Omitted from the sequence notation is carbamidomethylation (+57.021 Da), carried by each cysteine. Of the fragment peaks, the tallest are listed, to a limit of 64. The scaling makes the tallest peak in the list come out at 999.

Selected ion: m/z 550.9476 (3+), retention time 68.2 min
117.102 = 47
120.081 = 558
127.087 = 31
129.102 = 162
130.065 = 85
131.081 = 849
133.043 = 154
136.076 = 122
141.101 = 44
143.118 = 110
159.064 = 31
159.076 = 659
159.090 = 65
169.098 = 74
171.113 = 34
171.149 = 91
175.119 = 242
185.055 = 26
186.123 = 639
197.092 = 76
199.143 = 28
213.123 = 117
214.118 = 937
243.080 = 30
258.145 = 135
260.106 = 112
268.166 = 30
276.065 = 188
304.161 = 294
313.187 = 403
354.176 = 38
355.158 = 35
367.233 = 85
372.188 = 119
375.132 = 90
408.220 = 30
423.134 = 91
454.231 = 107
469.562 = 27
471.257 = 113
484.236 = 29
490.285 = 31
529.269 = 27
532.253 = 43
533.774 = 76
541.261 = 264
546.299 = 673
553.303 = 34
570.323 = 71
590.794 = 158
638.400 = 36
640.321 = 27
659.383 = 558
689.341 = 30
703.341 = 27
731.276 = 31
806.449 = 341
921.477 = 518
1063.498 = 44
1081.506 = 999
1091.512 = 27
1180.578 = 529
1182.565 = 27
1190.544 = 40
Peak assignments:
- y1, 175.119
- y2, 304.161
- y3, 546.299
- y4, 659.383
- y5, 806.449
- y6, 921.477
- y7, 1081.506
- y7^2, 541.261
- y8, 1180.578
- y8^2, 590.794
- y9^2, 640.321
- b2, 159.076
- b3, 258.145
- b4, 372.188
- b5, 471.257
- b6, 570.323
- y3-17, 529.269
- y7-18, 1063.498
- y7-18^2, 532.253
- b4-18, 354.176
- b4-17, 355.158
- b5-17, 454.231
- b6-17, 553.303
- a2, 131.081
- AV-28 internal, 143.118
- AV internal, 171.113
- VV-28 internal, 171.149
- VN-28 internal, 186.123
- VV internal, 199.143
- VN internal, 214.118
- VC internal, 260.106
- CD internal, 276.065
- VNV internal, 313.187
- VCD internal, 375.132
- CDF internal, 423.134
- imm. F, 120.081
- imm. C(cam), 133.043
Leading candidate: SAVNVVCDFLK[GG]ER (99%)
Formula: C70H115N21O23S; Theoretical neutral mass: 1649.8195 Da; Precursor mass error: +0.9 ppm; Backbone bonds with an ion: 11 of 12; Measured neutral mass: 1649.821 Da; Order taken from the database: S1-A2

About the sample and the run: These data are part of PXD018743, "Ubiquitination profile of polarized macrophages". The specimen is from Mus musculus. Sample conditions: material: macrophages; treatment: interleukin-4; extract: K-ε-GG ubiquitin remnant peptide enrichment. enzyme=trypsin. The peptide ions were fragmented by HCD; the mass spectrometer was Q Exactive.